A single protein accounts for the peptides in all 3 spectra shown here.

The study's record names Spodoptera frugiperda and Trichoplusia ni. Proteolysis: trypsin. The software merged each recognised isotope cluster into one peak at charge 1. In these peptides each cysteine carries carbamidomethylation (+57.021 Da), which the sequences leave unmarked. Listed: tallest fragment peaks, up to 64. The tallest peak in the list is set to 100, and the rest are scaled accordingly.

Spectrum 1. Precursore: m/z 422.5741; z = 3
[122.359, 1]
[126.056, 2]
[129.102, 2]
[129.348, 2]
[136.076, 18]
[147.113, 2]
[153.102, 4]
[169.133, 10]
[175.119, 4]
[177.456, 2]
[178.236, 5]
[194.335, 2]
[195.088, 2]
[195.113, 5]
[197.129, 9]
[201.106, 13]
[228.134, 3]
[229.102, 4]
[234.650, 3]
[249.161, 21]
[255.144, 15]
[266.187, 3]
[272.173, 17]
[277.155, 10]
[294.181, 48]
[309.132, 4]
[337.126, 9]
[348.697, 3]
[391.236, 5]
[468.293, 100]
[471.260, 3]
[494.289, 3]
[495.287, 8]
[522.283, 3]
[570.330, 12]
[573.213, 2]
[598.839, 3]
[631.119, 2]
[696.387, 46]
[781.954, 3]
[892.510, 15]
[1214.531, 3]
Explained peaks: [(136.076, "imm Y"), (169.133, "internal-PV-CO"), (175.119, "y1"), (195.113, "internal-PP"), (197.129, "internal-PV"), (201.106, "internal-PM-CO"), (229.102, "internal-PM"), (234.650, "y4^2"), (249.161, "a2"), (255.144, "y2-NH3"), (272.173, "y2"), (277.155, "b2"), (294.181, "internal-PPV"), (348.697, "y6^2"), (391.236, "internal-PPVP"), (468.293, "y4"), (471.260, "b4"), (495.287, "y9^2"), (570.330, "b5"), (696.387, "y6"), (892.510, "y8")]
Call: LYPPVPMPVPR
Certainty: high

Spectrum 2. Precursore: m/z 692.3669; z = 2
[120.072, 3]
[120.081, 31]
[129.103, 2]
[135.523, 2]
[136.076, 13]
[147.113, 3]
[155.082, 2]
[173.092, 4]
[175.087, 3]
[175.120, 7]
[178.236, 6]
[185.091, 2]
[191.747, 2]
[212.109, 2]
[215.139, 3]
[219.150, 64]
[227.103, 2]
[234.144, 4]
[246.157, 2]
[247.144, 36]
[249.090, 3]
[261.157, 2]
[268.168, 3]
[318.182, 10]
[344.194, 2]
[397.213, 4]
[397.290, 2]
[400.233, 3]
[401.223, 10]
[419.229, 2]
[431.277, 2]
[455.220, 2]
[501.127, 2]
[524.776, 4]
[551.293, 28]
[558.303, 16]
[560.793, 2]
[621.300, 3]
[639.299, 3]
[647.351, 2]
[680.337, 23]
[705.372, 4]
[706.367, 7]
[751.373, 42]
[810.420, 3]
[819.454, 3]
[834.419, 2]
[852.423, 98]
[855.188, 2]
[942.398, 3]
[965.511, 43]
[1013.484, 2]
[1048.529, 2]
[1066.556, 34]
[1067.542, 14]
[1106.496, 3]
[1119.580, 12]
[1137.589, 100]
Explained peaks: [(120.081, "imm F"), (155.082, "internal-AT-H2O"), (173.092, "internal-AT"), (175.120, "y1"), (215.139, "internal-TL"), (219.150, "a2"), (246.157, "y2"), (247.144, "b2"), (318.182, "b3"), (401.223, "b4-H2O"), (419.229, "b4"), (524.776, "y10-H2O^2"), (551.293, "y5"), (560.793, "y11-NH3^2"), (680.337, "y6"), (751.373, "y7"), (834.419, "y8-H2O"), (852.423, "y8"), (965.511, "y9"), (1066.556, "y10"), (1119.580, "y11-H2O"), (1137.589, "y11")]
Call: FVATLTAEGTFAR
Certainty: high

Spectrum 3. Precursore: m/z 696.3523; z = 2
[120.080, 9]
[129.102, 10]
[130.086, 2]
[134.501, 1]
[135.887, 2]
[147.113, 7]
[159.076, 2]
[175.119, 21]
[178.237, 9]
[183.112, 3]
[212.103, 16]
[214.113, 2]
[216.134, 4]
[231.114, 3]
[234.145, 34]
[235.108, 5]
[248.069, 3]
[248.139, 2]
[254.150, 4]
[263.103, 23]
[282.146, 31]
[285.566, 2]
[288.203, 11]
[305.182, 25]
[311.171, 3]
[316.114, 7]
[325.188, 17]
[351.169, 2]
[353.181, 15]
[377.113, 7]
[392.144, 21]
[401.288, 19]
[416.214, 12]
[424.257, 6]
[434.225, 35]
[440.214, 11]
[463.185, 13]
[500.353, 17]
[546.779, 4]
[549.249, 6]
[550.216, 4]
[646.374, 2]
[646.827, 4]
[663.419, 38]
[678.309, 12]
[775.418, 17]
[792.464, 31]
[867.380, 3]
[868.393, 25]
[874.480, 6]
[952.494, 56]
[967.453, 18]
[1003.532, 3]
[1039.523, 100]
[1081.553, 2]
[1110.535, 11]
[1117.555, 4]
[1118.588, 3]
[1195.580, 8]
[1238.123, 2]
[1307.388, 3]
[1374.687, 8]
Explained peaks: [(159.076, "internal-AS"), (175.119, "y1"), (183.112, "a2"), (248.069, "internal-SC"), (254.150, "a3"), (282.146, "b3"), (288.203, "y2"), (325.188, "a4"), (353.181, "b4"), (377.113, "internal-SCE"), (401.288, "y3"), (440.214, "b5"), (500.353, "y4"), (546.779, "y9-H2O^2"), (663.419, "y5"), (792.464, "y6"), (952.494, "y7"), (1039.523, "y8")]
Call: (pyro)-QVAASCEYVLLR
Certainty: high

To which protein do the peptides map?
Fatty acid synthase (LOC113498344, A0A7E5W0P0, Trichoplusia ni).